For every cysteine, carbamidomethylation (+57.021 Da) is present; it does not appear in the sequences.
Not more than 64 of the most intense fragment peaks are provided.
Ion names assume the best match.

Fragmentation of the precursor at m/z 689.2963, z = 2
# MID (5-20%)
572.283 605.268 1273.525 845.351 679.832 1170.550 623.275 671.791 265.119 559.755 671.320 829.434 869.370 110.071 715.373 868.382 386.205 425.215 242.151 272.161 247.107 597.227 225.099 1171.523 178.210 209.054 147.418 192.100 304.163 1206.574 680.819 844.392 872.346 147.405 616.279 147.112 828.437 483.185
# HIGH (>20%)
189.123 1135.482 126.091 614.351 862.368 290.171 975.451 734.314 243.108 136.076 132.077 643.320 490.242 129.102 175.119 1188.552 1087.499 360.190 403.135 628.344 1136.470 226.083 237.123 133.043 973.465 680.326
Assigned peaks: 175.119 -> y1 +R, 304.163 -> y2 +E, 490.242 -> y3 +W, 605.268 -> y4 +D, 734.314 -> y5 +E, 862.368 -> y6 +Q, 975.451 -> y7 +L, 1135.482 -> y8 +C, 243.108 -> b2 +NQ, 403.135 -> b3 +C, 623.275 -> y9-H2O²⁺, 225.099 -> b2-H2O, 226.083 -> b2-NH3, 133.043 -> Imm-C(cam), 1136.470 -> y8 13C
Top candidate: NQCLQEDWER (prob. 99%)
Theoretical neutral mass: 1376.5779 Da
Share of listed intensity explained: 33%
Cleavages seen: 8 of 9
Termini: one end was not made by the enzyme
Stretches of unproven order: N1-Q2

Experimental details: Sample details: run type: standard; material: synthetic tryptic peptide pool. Instrument: Orbitrap Fusion ETD; fragmentation: HCD. Origin: chemical peptide synthesis.